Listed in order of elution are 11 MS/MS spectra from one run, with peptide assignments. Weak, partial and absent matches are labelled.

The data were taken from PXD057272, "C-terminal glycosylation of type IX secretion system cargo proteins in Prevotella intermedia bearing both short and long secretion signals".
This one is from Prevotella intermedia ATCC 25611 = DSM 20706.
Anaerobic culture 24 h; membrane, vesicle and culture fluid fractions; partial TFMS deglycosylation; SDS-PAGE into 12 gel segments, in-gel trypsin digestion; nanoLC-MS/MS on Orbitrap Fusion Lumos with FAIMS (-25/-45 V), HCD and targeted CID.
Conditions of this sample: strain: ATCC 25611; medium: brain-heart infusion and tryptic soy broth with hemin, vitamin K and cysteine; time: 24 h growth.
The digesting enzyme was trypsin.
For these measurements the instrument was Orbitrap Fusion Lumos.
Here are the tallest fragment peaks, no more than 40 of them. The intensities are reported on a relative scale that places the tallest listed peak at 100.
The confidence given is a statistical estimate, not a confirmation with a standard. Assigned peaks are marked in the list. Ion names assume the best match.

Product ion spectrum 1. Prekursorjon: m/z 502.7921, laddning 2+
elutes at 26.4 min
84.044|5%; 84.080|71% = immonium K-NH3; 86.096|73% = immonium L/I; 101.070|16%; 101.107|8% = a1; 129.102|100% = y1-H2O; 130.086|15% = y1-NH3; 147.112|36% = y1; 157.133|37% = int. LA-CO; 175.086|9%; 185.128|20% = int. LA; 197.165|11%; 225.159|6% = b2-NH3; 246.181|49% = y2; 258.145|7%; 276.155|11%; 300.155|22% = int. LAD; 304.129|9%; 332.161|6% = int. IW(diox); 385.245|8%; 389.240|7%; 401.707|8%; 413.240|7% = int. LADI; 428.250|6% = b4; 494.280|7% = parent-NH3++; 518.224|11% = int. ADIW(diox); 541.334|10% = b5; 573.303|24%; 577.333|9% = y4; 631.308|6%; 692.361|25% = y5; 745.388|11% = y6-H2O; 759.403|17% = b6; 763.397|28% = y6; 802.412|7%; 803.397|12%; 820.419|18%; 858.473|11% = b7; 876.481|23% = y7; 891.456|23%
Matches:
1) KLADIW(diox)VK	0.90
Calculated mass: 1003.5702 Da | Observed mass: 1003.570 Da | Order taken from the database: none

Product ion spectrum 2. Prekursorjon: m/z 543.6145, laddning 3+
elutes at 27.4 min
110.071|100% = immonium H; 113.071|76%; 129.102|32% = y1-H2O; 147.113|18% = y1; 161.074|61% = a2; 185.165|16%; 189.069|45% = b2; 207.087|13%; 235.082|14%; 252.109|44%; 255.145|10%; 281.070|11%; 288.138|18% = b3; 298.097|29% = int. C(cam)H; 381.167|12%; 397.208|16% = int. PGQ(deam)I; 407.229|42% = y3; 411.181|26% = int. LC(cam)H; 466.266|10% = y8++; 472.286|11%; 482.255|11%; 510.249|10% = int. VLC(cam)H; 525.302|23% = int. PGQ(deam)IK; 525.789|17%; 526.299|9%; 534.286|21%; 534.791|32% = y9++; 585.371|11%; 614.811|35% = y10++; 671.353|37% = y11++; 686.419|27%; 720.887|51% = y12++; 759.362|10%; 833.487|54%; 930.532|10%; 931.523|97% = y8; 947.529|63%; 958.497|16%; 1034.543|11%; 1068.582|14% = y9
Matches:
1) GMVLC(cam)HPGQ(deam)IKPYK	0.65
2) another sequence or form	0.35
Observed mass: 1627.822 Da

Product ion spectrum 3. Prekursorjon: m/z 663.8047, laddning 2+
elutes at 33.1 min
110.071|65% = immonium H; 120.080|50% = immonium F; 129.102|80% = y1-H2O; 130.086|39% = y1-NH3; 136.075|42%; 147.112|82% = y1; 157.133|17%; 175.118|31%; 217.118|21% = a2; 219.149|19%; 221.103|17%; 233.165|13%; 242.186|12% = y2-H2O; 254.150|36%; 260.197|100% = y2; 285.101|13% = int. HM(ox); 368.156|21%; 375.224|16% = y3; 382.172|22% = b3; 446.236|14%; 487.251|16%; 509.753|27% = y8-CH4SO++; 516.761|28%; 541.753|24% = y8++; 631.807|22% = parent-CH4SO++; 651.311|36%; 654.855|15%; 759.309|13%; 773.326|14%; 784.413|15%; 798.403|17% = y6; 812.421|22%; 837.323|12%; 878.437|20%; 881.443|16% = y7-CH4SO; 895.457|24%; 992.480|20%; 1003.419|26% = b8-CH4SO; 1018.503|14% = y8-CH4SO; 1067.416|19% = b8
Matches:
1) TE(me)HM(ox)FFEDLK	0.85
2) another sequence or form	0.15
Calculated mass: 1325.5962 Da | Observed mass: 1325.595 Da | Order taken from the database: T1-E2, F5-E7

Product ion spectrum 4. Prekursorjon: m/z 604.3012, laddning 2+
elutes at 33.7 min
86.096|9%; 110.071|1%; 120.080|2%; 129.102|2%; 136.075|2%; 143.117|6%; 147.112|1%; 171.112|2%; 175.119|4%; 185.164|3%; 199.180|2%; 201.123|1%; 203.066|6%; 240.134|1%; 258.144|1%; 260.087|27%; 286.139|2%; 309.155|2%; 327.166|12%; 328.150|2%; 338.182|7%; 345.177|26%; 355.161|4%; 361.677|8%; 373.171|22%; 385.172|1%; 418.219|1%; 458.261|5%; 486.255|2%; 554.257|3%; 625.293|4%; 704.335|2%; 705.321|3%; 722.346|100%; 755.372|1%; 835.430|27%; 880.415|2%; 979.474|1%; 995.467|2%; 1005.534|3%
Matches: unassigned
Observed mass: 1206.588 Da

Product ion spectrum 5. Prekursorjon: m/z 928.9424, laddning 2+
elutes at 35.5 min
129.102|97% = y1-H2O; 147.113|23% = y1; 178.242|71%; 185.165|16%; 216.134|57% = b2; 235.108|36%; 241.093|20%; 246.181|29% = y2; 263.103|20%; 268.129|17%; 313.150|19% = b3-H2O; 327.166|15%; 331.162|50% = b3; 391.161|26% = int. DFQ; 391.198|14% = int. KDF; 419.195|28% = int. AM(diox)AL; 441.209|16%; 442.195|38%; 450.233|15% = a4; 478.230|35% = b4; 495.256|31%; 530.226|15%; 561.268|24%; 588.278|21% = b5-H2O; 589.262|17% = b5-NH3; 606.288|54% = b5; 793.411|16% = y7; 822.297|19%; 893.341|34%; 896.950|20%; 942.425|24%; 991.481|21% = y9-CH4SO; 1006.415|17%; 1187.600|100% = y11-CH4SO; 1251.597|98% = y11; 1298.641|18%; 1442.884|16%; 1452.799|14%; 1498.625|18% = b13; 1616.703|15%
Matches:
1) SKDFQPVM(ox)DEAM(diox)ALVK	0.85
2) another sequence or form	0.15
Calculated mass: 1855.8696 Da | Protein match: Phosphoserine aminotransferase (serC, A0A2D3L5L3) | Position in protein: 42-57 | Taxon: Prevotella intermedia | Observed mass: 1855.870 Da | Order taken from the database: S1-K2, P6-D9, E10-A13

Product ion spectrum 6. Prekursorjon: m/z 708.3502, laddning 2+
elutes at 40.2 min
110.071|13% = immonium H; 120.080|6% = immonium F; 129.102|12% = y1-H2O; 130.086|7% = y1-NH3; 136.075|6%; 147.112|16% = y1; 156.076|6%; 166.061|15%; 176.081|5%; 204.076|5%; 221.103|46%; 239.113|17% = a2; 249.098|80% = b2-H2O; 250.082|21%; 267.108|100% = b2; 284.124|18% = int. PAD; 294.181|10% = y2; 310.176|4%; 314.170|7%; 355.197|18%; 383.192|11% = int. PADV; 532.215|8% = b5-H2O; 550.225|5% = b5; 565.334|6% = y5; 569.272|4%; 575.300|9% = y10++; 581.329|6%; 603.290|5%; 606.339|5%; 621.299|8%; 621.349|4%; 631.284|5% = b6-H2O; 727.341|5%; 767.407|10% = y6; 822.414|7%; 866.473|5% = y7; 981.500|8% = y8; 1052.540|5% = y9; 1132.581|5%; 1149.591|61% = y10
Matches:
1) EHPADVW(ox)GTIFK	0.70
2) another sequence or form	0.30
Observed mass: 1414.686 Da

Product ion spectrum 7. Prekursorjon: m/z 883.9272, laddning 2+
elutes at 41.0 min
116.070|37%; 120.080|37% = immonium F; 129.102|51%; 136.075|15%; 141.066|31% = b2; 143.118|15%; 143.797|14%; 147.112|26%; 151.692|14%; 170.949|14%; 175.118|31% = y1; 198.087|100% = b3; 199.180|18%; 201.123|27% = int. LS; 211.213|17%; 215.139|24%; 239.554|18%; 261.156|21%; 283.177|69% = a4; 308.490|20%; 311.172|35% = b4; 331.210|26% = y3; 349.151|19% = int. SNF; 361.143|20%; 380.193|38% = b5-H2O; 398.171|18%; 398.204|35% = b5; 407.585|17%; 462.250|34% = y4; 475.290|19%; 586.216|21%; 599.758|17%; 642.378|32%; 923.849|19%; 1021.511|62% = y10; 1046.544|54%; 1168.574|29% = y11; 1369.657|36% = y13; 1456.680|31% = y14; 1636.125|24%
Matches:
1) (+26)-GGGLSSNFSSSNAIMGVR	0.90
Calculated mass: 1765.8417 Da | Observed mass: 1765.840 Da | Order taken from the database: G1-G2, S6-N7, S9-I14, G16-V17

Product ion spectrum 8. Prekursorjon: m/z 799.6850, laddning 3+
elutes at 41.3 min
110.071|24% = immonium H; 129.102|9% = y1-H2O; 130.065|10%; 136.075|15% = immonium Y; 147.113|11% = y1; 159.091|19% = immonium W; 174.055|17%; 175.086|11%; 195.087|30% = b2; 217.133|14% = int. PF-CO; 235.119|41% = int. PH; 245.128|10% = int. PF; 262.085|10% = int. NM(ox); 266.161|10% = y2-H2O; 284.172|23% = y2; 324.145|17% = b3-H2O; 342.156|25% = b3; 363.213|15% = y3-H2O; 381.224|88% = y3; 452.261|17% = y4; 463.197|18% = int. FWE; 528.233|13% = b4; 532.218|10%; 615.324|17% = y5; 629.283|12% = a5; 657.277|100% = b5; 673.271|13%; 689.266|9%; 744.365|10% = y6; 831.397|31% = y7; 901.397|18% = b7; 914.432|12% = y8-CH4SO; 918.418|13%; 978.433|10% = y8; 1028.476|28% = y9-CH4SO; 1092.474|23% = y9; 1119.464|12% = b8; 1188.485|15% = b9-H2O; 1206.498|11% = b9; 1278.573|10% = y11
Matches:
1) HGFWEPFW(diox)SVNM(ox)SEYAPHK	0.90
Calculated mass: 2396.0321 Da | Observed mass: 2396.033 Da | Order taken from the database: H1-G2, P6-F7

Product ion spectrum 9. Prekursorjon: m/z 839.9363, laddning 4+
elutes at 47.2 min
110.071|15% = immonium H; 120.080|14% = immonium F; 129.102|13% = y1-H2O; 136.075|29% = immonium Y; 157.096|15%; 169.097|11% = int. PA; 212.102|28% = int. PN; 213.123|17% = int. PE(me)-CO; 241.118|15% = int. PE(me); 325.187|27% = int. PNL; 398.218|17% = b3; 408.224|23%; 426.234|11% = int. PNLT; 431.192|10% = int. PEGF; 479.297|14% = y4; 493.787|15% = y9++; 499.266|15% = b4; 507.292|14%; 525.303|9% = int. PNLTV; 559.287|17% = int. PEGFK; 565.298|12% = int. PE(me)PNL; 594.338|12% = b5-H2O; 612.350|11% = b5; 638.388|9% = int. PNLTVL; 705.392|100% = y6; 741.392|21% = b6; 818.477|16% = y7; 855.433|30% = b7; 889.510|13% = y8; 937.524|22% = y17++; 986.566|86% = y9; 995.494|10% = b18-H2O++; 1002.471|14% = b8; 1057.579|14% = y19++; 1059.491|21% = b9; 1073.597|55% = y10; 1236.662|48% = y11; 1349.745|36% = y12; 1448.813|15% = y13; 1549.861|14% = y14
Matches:
1) FLHTLENM(ox)GPSPE(me)PNLTVLYSPALPEGFKK	0.85
2) another sequence or form	0.15
Calculated mass: 3355.7163 Da | Observed mass: 3355.716 Da | Order taken from the database: F1-H3, P10-S11, P12-E13, P14-L16, P25-E26, G27-K30

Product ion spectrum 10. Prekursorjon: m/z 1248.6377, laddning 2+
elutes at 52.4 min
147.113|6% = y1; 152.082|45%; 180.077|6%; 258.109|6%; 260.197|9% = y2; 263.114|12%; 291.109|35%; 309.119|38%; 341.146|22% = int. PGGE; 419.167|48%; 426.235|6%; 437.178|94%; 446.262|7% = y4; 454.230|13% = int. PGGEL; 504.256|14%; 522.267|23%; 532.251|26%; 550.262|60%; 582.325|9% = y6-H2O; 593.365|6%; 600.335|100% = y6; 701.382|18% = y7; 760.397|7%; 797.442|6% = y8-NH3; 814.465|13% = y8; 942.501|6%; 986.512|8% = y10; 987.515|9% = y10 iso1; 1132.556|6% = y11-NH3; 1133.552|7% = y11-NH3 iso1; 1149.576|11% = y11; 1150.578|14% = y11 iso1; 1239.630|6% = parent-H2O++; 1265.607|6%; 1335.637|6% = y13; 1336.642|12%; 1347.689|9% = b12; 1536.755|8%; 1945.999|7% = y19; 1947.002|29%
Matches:
1) (carb)-HEQIPLSLTVADYGDLTPGGELK	0.30
2) another sequence or form	0.70
Observed mass: 2495.261 Da

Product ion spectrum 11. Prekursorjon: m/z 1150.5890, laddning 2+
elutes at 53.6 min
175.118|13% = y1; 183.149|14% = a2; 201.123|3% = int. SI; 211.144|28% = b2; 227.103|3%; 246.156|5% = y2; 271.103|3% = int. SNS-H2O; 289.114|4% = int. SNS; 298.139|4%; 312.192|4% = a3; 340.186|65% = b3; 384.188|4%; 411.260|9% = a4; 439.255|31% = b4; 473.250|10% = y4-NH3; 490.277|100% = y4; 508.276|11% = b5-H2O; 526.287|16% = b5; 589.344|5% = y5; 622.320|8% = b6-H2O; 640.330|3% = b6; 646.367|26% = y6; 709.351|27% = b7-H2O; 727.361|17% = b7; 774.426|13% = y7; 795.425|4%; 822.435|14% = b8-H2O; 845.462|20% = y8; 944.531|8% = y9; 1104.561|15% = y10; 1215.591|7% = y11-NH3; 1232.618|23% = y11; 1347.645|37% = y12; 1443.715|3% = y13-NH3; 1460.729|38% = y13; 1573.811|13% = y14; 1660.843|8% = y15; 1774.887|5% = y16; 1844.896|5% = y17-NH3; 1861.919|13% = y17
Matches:
1) (+26)-LAEVSNSIIDQC(cam)VAQGVPFAR	0.85
2) another sequence or form	0.15
Calculated mass: 2299.1631 Da | Protein match: succinate dehydrogenase (sdhA, A0A0S3UKA6) | Position in protein: 118-138 | Taxon: Prevotella intermedia | Observed mass: 2299.163 Da | Order taken from the database: L1-A2, P18-F19